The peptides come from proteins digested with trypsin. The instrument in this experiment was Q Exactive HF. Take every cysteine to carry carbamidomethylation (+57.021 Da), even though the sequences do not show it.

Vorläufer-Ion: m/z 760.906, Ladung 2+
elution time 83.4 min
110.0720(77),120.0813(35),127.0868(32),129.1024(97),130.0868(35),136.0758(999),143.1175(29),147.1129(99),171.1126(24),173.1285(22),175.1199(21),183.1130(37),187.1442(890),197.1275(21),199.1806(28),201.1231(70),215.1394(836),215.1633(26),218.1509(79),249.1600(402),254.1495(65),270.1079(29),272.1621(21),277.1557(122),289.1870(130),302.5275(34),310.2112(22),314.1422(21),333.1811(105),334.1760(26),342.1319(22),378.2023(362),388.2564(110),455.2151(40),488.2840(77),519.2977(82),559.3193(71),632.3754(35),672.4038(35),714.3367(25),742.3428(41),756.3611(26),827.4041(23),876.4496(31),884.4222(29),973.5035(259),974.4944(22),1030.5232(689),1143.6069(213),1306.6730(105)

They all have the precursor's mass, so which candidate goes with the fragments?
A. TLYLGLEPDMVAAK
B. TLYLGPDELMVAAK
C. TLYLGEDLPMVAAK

TLYLGPDELMVAAK, candidate B. b and y ions matched: 11 for A, 13 for B and 11 for C.

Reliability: 0.99
Assigned peaks:
- 129.1024: y1-H2O
- 130.0868: y1-NH3
- 136.0758: imm Y
- 143.1175: int LG-CO
- 147.1129: y1
- 171.1126: int LG
- 187.1442: a2
- 197.1275: b2-H2O
- 201.1231: y2-NH3
- 215.1394: b2
- 218.1509: y2
- 249.1600: int LY-CO
- 270.1079: int GPD
- 272.1621: y3-NH3
- 277.1557: int LY
- 289.1870: y3
- 334.1760: int YLG
- 342.1319: int PDE
- 378.2023: b3
- 388.2564: y4
- 455.2151: int PDEL
- 519.2977: y5
- 632.3754: y6
- 876.4496: y8
- 973.5035: y9
- 1030.5232: y10
- 1143.6069: y11
- 1306.6730: y12